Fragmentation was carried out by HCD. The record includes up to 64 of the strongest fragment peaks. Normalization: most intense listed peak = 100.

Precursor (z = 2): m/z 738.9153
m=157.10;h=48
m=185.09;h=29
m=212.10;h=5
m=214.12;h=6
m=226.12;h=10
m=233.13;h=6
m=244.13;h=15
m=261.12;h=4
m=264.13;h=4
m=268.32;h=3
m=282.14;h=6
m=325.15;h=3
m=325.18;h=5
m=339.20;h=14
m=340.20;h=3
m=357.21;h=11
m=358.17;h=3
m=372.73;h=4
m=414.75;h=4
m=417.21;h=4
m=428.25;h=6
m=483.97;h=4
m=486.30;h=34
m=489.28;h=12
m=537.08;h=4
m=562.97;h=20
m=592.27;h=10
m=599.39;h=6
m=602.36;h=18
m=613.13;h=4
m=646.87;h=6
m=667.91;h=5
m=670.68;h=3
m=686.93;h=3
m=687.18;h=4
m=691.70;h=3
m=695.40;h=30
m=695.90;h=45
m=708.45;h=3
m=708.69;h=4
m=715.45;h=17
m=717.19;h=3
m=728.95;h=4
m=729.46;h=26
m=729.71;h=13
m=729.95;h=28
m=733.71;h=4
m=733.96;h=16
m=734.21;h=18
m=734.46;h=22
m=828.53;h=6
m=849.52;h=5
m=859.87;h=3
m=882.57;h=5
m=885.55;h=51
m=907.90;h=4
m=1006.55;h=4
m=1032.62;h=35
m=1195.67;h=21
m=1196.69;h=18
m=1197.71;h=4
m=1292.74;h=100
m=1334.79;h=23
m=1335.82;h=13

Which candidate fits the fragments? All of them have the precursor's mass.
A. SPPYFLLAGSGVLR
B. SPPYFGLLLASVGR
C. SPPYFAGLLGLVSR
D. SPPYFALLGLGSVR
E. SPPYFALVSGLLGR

It is B, SPPYFGLLLASVGR. b and y ions with a match: 9 for A, 13 for B, 9 for C, 9 for D and 10 for E.

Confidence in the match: very high, 99%
Annotated peaks: a(2) = 157.10, b(2) = 185.09, SVG-18 internal = 226.12, PY-28 internal = 233.13, SVG internal = 244.13, PY internal = 261.12, b(3)-18 = 264.13, b(3) = 282.14, PPY internal = 358.17, y(5) = 489.28, b(5) = 592.27, y(6) = 602.36, y(12)(2+) = 646.87, y(13)(2+) = 695.40, y(13)(2+) M+1 = 695.90, y(7) = 715.45, y(8) = 828.53, y(9) = 885.55, y(10) = 1032.62, y(11) = 1195.67, y(12) = 1292.74